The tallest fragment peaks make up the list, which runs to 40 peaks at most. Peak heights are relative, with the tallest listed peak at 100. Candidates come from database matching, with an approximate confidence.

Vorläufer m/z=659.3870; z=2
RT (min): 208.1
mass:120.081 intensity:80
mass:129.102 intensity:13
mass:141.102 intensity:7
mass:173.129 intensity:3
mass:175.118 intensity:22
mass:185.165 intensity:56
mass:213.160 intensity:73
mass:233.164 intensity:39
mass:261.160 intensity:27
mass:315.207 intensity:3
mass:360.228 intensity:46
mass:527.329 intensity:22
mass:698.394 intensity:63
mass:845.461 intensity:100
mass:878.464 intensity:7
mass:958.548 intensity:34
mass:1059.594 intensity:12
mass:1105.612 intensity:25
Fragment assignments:
120.08	imm F
175.12	y1
185.17	a2
213.16	b2
233.16	internal LF-28
261.16	internal LF
360.23	b3
527.33	y5
698.39	y7
845.46	y8
958.55	y9
1105.61	y10
Best match: VLFLFGNPAAIR - firm, 99%
Calculated monoisotopic mass: 1316.7605 Da
Bond coverage: 6 of 11
Protein match: Succinylglutamate desuccinylase (astE, Q88EI7)
Protein's organism: Pseudomonas putida

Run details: Source organism: Pseudomonas putida KT2440. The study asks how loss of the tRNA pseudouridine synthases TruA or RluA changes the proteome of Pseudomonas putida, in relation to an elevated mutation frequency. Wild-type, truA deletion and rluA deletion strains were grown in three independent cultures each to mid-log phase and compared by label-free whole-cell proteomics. The sample: strain: PaW85 (KT2440 isogenic); material: whole cells; genotype: wild type; medium: M9 glucose + casamino acids; time: mid-log phase. The proteins underwent trypsin digestion. The mass spectrometer used for acquisition was LTQ Orbitrap XL.